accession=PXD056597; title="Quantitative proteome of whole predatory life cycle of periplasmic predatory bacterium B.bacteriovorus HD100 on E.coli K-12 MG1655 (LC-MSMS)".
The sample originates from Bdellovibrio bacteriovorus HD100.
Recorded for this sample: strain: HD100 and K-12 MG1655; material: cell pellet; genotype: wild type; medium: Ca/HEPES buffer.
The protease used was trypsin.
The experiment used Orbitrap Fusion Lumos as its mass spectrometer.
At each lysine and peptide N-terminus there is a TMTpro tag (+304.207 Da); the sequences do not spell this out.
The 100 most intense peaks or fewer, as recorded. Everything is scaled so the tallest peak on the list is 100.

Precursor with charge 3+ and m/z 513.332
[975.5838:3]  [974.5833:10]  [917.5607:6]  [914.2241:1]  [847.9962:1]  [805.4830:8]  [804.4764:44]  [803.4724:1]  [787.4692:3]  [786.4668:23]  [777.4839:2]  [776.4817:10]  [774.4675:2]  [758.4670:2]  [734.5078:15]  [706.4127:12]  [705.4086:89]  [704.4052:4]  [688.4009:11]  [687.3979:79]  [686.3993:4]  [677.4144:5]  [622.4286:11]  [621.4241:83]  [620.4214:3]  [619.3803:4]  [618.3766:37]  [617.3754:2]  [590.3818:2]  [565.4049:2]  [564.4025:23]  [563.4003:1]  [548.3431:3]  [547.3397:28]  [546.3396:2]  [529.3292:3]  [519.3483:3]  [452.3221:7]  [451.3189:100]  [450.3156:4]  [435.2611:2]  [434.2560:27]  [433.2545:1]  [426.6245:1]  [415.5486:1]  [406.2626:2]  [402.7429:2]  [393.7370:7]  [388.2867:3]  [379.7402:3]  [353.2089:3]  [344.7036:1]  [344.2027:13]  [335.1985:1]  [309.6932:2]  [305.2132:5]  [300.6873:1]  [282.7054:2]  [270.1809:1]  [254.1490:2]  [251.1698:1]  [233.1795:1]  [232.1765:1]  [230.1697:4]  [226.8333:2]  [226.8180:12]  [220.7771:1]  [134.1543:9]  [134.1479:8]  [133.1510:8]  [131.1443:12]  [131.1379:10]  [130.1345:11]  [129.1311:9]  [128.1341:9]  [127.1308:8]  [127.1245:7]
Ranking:
#1 EIASVLGIK (confidence 0.99)
Chemical formula: C58[13C]14H126N12[15N]4O19
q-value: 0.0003
Protein match: Probable signale peptide (Bd2606, Q6MK10)
Protein positions: 149-157
Species: Bdellovibrio bacteriovorus
Observed mass: 1536.974 Da
Order taken from the database: none
Peak annotations: reporter = 127.1245, reporter = 127.1308, reporter = 128.1341, reporter = 129.1311, reporter = 130.1345, reporter = 131.1379, reporter = 131.1443, reporter = 133.1510, reporter = 134.1479, reporter = 134.1543, VLG internal = 270.1809, y2²⁺ = 282.7054, cleaved tag = 305.2132, a1 = 406.2626, b1 = 434.2560, b1 13C = 435.2611, y1 = 451.3189, y1 13C = 452.3221, a2 = 519.3483, b2-H2O = 529.3292, b2 = 547.3397, b2 13C = 548.3431, y2 = 564.4025, y2 13C = 565.4049, a3 = 590.3818, b3 = 618.3766, b3 13C = 619.3803, y3 = 621.4241, y3 13C = 622.4286, a4 = 677.4144, b4-H2O = 687.3979, b4-H2O 13C = 688.4009, b4 = 705.4086, b4 13C = 706.4127, y4 = 734.5078, a5 = 776.4817, a5 13C = 777.4839, b5-H2O = 786.4668, b5-H2O 13C = 787.4692, b5 = 804.4764, b5 13C = 805.4830, b6 = 917.5607, b7 = 974.5833, b7 13C = 975.5838